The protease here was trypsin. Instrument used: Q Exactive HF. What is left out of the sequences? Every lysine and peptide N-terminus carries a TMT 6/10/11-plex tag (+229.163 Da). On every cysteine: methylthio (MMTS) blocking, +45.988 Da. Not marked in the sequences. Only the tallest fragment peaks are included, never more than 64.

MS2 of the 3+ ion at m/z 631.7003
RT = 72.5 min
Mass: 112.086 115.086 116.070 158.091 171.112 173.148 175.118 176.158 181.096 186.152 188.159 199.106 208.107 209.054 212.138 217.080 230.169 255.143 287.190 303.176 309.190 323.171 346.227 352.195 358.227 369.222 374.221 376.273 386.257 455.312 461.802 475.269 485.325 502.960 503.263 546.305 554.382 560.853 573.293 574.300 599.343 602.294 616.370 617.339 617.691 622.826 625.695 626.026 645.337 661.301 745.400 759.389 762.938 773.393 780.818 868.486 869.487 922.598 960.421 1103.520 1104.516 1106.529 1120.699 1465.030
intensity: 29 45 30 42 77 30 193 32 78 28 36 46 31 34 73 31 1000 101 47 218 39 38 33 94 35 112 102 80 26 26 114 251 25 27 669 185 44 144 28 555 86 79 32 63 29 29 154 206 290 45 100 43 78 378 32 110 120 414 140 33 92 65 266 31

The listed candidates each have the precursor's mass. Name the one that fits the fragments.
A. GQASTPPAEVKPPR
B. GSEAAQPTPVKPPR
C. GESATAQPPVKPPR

B. Count the b and y ions that match: 5 for A, 13 for B and 8 for C.

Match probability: 99%
What each peak is: 175.118 (y_1), 369.222 (y_3), 922.598 (y_6), 461.802 (y_6^2+), 1120.699 (y_8), 560.853 (y_8^2+), 287.190 (b_1), 374.221 (b_2), 503.263 (b_3), 574.300 (b_4), 645.337 (b_5), 773.393 (b_6), 762.938 (b_11^2+), 158.091 (y_1-NH3), 255.143 (y_2-NH3), 352.195 (y_3-NH3), 616.370 (y_9-NH3^2+), 346.227 (a_2), 475.269 (a_3), 546.305 (a_4), 617.339 (a_5), 745.400 (a_6), 625.695 (precursor-H2O^3+), 626.026 (precursor-NH3^3+), 171.112 (int. PT-CO), 181.096 (int. PT-H2O), 199.106 (int. PT), 217.080 (int. SE), 455.312 (int. KP), 554.382 (int. PVK), 112.086 (imm(R-NH3)), 230.169 (intact tag)